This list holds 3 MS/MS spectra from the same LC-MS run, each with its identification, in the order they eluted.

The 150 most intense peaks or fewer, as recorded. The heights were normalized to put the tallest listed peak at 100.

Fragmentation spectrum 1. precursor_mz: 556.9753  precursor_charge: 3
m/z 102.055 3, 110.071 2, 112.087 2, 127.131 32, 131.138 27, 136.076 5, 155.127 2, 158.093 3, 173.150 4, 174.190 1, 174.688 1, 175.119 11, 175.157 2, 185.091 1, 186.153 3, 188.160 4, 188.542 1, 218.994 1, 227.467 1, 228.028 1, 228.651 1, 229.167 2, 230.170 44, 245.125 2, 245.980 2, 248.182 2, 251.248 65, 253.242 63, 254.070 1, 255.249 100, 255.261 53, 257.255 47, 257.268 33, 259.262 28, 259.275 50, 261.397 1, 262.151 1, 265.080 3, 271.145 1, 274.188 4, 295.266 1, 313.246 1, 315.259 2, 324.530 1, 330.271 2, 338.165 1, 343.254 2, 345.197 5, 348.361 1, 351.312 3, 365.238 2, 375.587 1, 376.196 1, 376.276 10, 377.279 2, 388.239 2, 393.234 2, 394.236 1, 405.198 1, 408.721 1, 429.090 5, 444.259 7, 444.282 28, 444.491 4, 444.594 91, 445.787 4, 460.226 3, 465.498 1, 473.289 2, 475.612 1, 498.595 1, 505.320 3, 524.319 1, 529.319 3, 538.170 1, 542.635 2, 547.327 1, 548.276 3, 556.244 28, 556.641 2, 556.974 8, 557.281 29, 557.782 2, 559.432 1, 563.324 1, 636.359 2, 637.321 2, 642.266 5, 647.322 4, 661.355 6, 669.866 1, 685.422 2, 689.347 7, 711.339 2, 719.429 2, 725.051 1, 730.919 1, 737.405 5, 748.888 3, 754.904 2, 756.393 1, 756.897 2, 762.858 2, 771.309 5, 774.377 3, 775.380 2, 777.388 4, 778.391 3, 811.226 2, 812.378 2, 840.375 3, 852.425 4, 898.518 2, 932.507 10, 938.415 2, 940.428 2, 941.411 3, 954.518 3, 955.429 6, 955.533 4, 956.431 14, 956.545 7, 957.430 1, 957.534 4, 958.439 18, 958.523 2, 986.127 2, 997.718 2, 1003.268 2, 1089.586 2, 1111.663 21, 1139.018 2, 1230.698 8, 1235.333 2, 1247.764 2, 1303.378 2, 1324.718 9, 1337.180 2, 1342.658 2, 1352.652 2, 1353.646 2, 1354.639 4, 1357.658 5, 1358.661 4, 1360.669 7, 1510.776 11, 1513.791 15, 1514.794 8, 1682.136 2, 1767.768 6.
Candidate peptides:
1. [TMT6plex]-DDK[TMT6plex]DTMEK[TMT6plex] (prob. 0.90)
Calculated mass: 1667.9009 Da | Share of listed intensity explained: 14% | Bond coverage: 7 of 7 | Order not shown by the fragments: none
Fragment matches: 230.170 = cleaved tag, 127.131 = tag reporter, 131.138 = tag reporter, 376.276 = y1+, 932.507 = b4+, 1324.718 = y7+, 556.974 = prec+++, 345.197 = b1+, 737.405 = y4+, 852.425 = y5+, 647.322 = b7++, 505.320 = y2+, 460.226 = b2+, 102.055 = Imm-E, 636.359 = y3+, 377.279 = y1+ iso1
Probably co-isolated: [TMT6plex]-LEGC[Carbamidomethyl]YSR [z=2] - 175.119 = y1+, 262.151 = y2+, 529.319 = b3+, 642.266 = y5+, 689.347 = b4+, 771.309 = y6+

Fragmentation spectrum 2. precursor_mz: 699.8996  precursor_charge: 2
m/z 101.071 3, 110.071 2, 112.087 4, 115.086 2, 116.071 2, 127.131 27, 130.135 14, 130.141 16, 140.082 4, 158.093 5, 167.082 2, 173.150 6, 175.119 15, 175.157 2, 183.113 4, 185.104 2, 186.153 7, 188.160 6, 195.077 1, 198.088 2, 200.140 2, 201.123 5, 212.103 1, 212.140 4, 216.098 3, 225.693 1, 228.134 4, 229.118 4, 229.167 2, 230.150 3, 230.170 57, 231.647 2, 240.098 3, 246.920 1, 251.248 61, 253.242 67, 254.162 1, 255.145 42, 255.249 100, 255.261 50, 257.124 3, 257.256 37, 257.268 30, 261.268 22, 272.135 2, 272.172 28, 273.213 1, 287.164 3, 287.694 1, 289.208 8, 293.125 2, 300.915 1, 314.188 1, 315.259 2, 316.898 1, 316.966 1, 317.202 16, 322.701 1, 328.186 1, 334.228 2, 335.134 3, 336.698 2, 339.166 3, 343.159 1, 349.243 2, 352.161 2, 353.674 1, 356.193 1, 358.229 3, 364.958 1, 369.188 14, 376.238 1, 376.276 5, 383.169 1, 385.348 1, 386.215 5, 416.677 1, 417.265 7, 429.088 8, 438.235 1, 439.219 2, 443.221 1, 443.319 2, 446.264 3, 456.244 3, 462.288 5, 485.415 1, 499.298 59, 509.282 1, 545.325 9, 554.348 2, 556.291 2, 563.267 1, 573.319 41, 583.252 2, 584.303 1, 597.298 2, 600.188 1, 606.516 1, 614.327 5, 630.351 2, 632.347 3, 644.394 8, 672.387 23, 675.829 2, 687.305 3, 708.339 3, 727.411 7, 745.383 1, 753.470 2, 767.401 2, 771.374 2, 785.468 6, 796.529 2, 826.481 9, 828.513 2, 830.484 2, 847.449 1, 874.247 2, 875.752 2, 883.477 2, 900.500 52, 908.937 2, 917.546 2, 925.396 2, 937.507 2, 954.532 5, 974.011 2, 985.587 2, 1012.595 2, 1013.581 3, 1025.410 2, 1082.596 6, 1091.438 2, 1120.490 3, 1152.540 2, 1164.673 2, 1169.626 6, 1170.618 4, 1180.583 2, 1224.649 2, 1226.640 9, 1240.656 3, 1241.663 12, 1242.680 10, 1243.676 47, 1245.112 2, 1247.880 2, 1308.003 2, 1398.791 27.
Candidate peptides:
1. [TMT6plex]-SQQVLDINPR (prob. 0.99)
Calculated mass: 1397.7830 Da | Share of listed intensity explained: 44% | Bond coverage: 9 of 9 | Order not shown by the fragments: none
Fragment matches: 499.298 = y4+, 230.170 = cleaved tag, 900.500 = b6+, 255.145 = y2-NH3+, 573.319 = b3+, 272.172 = y2+, 1398.791 = prec+, 127.131 = tag reporter, 672.387 = b4+, 317.202 = b1+, 130.141 = tag reporter, 175.119 = y1+, 369.188 = y3-NH3+, 130.135 = tag reporter, 826.481 = y7+, 545.325 = a3+, 644.394 = a4+, 289.208 = a1+, 727.411 = y6+, 417.265 = a2+, 1082.596 = y9+, 785.468 = b5+, 386.215 = y3+, 158.093 = y1-NH3+, 614.327 = y5+, 954.532 = y8+, 112.087 = Imm-R-NH3, 456.244 = QVLD internal, 101.071 = Imm-Q, 1013.581 = b7+, 883.477 = b6-NH3+, 556.291 = b3-NH3+, 597.298 = y5-NH3+, 937.507 = y8-NH3+, 985.587 = a7+, 356.193 = QQV internal, 254.162 = y2-H2O+, 328.186 = VLD internal, 343.159 = DIN internal

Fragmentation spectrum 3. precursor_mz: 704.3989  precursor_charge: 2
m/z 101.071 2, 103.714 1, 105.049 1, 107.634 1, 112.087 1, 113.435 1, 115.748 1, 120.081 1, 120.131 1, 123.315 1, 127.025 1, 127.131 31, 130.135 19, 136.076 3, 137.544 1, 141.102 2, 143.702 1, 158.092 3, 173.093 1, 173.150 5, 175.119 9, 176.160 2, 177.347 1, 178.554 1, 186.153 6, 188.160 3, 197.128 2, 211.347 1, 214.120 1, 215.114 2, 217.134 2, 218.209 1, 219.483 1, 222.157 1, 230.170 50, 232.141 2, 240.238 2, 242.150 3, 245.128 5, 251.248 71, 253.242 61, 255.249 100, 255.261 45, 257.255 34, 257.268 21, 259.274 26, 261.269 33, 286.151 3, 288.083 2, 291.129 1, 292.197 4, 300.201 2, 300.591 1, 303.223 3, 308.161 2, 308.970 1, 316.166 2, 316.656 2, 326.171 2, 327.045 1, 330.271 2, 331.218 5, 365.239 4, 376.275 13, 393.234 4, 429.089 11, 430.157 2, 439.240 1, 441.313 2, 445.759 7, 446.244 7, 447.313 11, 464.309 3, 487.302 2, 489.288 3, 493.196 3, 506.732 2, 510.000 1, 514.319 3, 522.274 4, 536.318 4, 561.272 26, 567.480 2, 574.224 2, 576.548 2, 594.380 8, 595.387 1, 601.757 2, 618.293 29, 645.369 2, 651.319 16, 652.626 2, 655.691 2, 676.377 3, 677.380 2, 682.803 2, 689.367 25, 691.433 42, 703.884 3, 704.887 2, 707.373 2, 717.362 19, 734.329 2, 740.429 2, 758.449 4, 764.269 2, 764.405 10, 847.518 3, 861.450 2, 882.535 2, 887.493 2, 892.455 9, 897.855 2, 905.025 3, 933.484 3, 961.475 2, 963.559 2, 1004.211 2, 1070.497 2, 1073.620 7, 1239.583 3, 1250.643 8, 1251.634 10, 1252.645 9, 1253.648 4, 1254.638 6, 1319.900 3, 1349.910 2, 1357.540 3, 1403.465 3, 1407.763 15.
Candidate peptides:
1. [TMT6plex]-TDDGVPFAK[TMT6plex] (prob. 0.99)
Calculated mass: 1406.7811 Da | Share of listed intensity explained: 30% | Bond coverage: 8 of 8 | Order not shown by the fragments: none
Fragment matches: 230.170 = cleaved tag, 691.433 = y4+, 127.131 = tag reporter, 618.293 = b4+, 561.272 = b3+, 689.367 = a5+, 130.135 = tag reporter, 717.362 = b5+, 376.275 = y1+, 447.313 = y2+, 594.380 = y3+, 446.244 = b2+, 331.218 = b1+, 847.518 = y6+, 303.223 = a1+, 933.484 = a7+, 961.475 = b7+, 120.081 = Imm-F, 595.387 = y3+ iso1
Probably co-isolated: [TMT6plex]-YEELQITAGR [z=2] - 175.119 = y1+, 232.141 = y2+, 522.274 = b2+, 645.369 = y6+, 651.319 = b3+, 758.449 = y7+, 764.405 = b4+, 887.493 = y8+, 892.455 = b5+

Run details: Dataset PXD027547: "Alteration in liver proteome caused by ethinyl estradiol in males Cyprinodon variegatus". Organism: Cyprinodon variegatus. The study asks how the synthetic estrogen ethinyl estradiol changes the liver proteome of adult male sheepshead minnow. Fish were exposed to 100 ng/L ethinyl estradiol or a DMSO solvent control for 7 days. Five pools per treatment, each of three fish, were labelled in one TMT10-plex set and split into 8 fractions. Liver proteins extracted in urea/thiourea/CHAPS by sonication, acetone precipitated, trypsin digested, TMT10-plex labelled, pooled, high-pH reversed-phase fractionated into 8 fractions; nanoLC (EASY-nLC) ESI-MS/MS on LTQ Orbitrap Elite. The sample: run type: fraction series; material: liver; sex: male; TMT mix: 5 ethinyl estradiol 100 ng/L pools and 5 solvent control (DMSO) pools; time: 7 days exposure. The protease here was trypsin. Analysis was carried out on LTQ Orbitrap Elite.